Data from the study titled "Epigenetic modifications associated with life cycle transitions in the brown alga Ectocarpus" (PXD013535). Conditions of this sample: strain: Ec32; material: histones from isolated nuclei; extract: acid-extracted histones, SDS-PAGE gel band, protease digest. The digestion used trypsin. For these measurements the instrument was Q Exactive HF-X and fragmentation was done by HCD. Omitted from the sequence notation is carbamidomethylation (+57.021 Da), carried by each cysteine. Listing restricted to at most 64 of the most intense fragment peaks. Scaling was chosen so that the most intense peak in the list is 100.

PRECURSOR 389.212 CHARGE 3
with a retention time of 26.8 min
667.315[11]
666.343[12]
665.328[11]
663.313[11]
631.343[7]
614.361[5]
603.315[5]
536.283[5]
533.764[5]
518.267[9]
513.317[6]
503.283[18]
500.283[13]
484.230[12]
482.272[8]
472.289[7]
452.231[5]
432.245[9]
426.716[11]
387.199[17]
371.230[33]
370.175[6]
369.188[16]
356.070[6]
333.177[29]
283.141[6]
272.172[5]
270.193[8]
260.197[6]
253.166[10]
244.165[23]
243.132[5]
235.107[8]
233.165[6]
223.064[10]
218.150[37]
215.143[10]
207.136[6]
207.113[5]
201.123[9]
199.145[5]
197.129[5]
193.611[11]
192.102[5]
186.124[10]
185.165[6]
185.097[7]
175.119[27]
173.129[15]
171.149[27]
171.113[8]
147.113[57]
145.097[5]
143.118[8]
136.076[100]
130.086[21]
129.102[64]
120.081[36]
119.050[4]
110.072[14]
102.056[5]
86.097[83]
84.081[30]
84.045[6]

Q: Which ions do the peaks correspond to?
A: y1 +K at 147.113, y2 +A at 218.150, y3 +N(deam) at 333.177, y4 +V at 432.245, y5 +A at 503.283, y6 +Y at 666.343, b2 +KG at 186.124, b4 +NS at 387.199, b5 +L at 500.283, y1-H2O at 129.102, y1-NH3 at 130.086, y2-NH3 at 201.123, b3-NH3 at 283.141, b4-H2O at 369.188, b4-NH3 at 370.175, b4-H2O^2 at 185.097, b5-H2O at 482.272, a3 at 272.172, a5 at 472.289, internal AV-CO at 143.118, internal AV at 171.113, internal YA-CO at 207.113, internal YA at 235.107, imm. K-NH3 at 84.081, imm. L/I at 86.097, imm. Y at 136.076

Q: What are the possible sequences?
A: KGNSLYAVN(deam)AK - 0.99

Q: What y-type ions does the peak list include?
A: y1, y2, y3, y4, y5 and y6.

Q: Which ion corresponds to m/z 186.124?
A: It is b2 at m/z 186.124: the first 2 residues (KG), charge 1+.